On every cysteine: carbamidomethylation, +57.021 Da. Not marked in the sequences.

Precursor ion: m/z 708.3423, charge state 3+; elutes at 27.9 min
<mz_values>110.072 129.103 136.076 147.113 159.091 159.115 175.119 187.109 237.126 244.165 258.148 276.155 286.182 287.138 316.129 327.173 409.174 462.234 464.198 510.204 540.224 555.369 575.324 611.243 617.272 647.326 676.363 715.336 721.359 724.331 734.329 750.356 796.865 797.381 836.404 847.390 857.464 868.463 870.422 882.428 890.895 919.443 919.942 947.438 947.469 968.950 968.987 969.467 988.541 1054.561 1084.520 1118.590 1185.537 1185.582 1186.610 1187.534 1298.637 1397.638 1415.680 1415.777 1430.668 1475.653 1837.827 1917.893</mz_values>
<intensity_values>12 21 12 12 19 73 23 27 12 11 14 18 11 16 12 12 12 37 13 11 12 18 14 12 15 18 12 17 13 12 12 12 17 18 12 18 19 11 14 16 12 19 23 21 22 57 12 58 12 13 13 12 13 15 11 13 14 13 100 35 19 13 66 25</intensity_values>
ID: SVVGSTYMLTHNEELWEK (confidence 0.99)
Mods: none | Calculated mass: 2122.0041 Da | Share of listed intensity explained: 43% | Bonds covered: 13 of 17 | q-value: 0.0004 | Precursor neutral mass: 2122.005 Da
Peaks accounted for:
  110.07 imm. H
  129.10 y1-H2O+
  136.08 imm. Y
  147.11 y1+
  159.09 imm. W
  159.12 a2+
  187.11 b2+
  258.15 y2-H2O+
  276.16 y2+
  409.17 int. GSTY
  462.23 y3+
  575.32 y4+
  715.34 y11++
  796.87 y12++
  847.39 y13++
  919.44 y15++
  919.94 y15++ 13C
  947.44 y7+
  968.95 y16++
  1084.52 y8+
  1185.54 y9+
  1298.64 y10+
  1837.83 y15+

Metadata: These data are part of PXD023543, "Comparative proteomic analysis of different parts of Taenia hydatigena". Sample organism: Taenia hydatigena. Cyst parts ground in liquid nitrogen with protease inhibitors, centrifuged, filtered; SDS-PAGE, gel bands in-gel digested; nanoLC-MS/MS on LTQ Orbitrap Velos, DDA top 8, HCD; Mascot search against Taenia solium database, iBAQ label-free quantification. The peptides come from proteins digested with trypsin.